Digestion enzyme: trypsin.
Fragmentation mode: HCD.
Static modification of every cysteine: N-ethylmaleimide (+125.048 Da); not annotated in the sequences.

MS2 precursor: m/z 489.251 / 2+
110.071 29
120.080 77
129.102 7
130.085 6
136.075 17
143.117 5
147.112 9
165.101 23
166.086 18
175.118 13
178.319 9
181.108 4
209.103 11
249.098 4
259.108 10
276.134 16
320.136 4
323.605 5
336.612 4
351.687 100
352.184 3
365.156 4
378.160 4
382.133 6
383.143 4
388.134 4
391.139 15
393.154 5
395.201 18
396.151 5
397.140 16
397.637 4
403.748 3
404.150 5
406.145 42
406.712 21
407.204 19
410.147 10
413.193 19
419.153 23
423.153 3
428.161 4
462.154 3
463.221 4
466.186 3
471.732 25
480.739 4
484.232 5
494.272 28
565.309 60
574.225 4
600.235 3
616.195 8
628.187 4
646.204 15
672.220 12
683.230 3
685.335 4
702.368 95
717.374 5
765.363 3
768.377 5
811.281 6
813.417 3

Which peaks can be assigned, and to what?
175.12,y1
395.20,y3
494.27,y4
565.31,y5
702.37,y6
351.69,y6 2+
276.13,b2
413.19,b3
484.23,b4
685.34,y6-NH3
407.20,y7-NH3 2+
259.11,b2-NH3
480.74,precursor-NH3 2+
181.11,int. HA-CO
209.10,int. HA
110.07,immonium H
120.08,immonium F
136.08,immonium Y

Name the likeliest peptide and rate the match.
1. FQHAVGYR 98%

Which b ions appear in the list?
b2, b3 and b4.

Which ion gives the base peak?
What appears at m/z 351.687 is y6 2+, namely the last 6 residues (HAVGYR), charge 2+.